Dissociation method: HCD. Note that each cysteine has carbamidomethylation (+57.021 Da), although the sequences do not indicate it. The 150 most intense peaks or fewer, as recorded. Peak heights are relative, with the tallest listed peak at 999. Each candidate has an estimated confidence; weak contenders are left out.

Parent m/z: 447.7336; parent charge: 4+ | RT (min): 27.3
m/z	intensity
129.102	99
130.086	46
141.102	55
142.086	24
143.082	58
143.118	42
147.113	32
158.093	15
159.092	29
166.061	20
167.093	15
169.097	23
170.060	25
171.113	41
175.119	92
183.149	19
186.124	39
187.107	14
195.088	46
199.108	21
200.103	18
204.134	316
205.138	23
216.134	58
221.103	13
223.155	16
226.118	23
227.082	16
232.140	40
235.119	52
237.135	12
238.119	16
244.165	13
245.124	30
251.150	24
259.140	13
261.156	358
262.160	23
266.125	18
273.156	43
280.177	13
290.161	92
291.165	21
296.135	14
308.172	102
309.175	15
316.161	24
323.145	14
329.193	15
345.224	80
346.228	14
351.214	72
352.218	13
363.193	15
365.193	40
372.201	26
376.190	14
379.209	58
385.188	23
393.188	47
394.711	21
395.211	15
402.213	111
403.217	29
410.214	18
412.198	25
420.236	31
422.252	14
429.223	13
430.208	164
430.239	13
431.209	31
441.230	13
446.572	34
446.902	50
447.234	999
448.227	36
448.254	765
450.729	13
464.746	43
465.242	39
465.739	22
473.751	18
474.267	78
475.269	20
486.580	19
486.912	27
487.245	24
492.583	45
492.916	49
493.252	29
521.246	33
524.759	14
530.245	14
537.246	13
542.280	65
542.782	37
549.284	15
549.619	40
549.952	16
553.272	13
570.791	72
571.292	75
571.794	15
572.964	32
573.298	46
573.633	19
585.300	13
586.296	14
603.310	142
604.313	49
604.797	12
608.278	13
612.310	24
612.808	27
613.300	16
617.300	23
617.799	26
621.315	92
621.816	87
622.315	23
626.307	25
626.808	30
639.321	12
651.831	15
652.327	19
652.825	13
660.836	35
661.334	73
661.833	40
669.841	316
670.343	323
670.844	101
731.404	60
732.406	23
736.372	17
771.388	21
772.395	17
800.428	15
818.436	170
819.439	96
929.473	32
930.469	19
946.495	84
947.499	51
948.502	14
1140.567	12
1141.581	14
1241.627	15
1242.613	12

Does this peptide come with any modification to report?
No, there is none to report.

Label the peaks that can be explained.
175.119 y1 +R | 232.140 y2 +G | 345.224 y3 +L | 474.267 y4 +E | 603.310 y5 +E | 731.404 y6 +K | 818.436 y7 +S | 946.495 y8 +Q | 473.751 y8++ | 542.280 y9++ +H | 1140.567 y10 +G | 570.791 y10++ | 1241.627 y11 +T | 621.315 y11++ | 669.841 y12++ +P | 492.583 y13+++ +H | 549.284 y15+++ +GL | 572.964 y16+++ +A | 143.082 b2 +AA | 200.103 b3 +G | 158.093 y1-NH3 | 585.300 y5-H2O | 800.428 y7-H2O | 929.473 y8-NH3 | 464.746 y8-H2O++ | 612.310 y11-H2O++ | 612.808 y11-NH3++ | 660.836 y12-H2O++ | 661.334 y12-NH3++ | 296.135 internal TGH | 308.172 internal GLH | 323.145 internal GHQ | 379.209 internal AGLH | 393.188 internal HPTG | 521.246 internal PTGHQ | 608.278 internal PTGHQS | 309.175 internal GLH isotope | 346.228 y3 isotope | 475.269 y4 isotope | 492.916 y13+++ isotope | 493.252 y13+++ 2nd isotope | 542.782 y9++ isotope | 571.292 y10++ isotope | 571.794 y10++ 2nd isotope | 573.298 y16+++ isotope | 573.633 y16+++ 2nd isotope | 604.313 y5 isotope | 621.816 y11++ isotope | 622.315 y11++ 2nd isotope | 661.833 y12-NH3++ isotope | 670.343 y12++ isotope | 670.844 y12++ 2nd isotope | 732.406 y6 isotope | 819.439 y7 isotope | 930.469 y8-NH3 isotope | 947.499 y8 isotope | 948.502 y8 2nd isotope

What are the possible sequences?
AAGLHPTGHQSKEELGR
Match probability: 0.99
Other contenders: none